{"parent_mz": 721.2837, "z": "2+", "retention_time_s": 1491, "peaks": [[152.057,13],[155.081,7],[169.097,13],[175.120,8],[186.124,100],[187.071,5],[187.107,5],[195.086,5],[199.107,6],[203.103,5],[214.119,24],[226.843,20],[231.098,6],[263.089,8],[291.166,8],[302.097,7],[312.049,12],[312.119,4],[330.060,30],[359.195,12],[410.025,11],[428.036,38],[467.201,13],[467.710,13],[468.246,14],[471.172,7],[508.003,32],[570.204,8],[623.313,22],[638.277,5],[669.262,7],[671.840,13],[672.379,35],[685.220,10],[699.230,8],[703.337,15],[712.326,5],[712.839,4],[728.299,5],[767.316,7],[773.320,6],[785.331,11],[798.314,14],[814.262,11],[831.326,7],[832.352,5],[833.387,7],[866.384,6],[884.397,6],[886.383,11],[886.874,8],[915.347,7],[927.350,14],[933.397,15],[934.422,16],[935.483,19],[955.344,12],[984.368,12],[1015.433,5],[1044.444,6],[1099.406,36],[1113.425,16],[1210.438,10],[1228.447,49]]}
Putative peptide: NVDGEIDC[+305.0682]SGK
Estimated confidence: good
Modified residues: glutathionylation on C8
Molecular formula: C54H88N16O26S2
Theoretical neutral mass: 1440.5497 Da
Precursor error: +2.2 ppm
Intensity explained: 29%
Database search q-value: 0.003
Source protein: Probable phosphatase YcdX (ycdX, Q8X9J6)
Species: Escherichia coli
Observed mass: 1440.553 Da
Residues whose order the peaks leave open: N1-V2, G4-E5, S9-K11
Peak assignments: 291.166 y3+ +SGK | 699.230 y4+ +C[+305.0682] | 814.262 y5+ +D | 927.350 y6+ +I | 1113.425 y8+ +GE | 1228.447 y9+ +D | 214.119 b2+ +NV | 187.107 y2-NH3+ | 1210.438 y9-H2O+ | 312.119 b3-NH3+ | 186.124 a2+ | 302.097 int. DGE

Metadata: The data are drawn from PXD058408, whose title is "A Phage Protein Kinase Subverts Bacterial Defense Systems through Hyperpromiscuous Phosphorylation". Organism: Escherichia coli. Enzymatic digestion was performed using trypsin. Fragmentation was carried out by HCD.